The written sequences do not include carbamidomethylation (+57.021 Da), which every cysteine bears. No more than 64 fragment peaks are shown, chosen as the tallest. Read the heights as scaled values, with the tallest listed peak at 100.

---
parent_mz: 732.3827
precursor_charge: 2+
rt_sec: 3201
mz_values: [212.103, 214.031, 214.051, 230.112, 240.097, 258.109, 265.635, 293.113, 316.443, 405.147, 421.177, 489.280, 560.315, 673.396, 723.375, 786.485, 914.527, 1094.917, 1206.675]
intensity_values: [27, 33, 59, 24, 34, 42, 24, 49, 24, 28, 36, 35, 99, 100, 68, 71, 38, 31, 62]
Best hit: QEYEQLIAK(+72.02)NR
Estimated confidence: 90%
Modified residues: lactylation on K9 | Chemical formula: C63H102N18O22 | Precursor mass error: +6.3 ppm | Explained intensity: 63% | Species: Homo sapiens | Measured neutral mass: 1462.751 Da
Peaks accounted for: y3 at 489.280, y4 at 560.315, y5 at 673.396, y6 at 786.485, b2 at 258.109, b3 at 421.177, b2-H2O at 240.097, a2 at 230.112, precursor-H2O 2+ at 723.375, internal EY at 293.113

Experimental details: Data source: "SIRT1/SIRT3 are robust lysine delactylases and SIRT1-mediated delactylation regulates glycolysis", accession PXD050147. The sample under study is from Homo sapiens. Sample conditions: strain: HepG2; material: cells; health: hepatoblastoma; genotype: wild type; extract: lysine lactylation peptide enrichment (pan anti-Kla). The proteins were cleaved with trypsin. Run on Q Exactive HF, fragmented with HCD.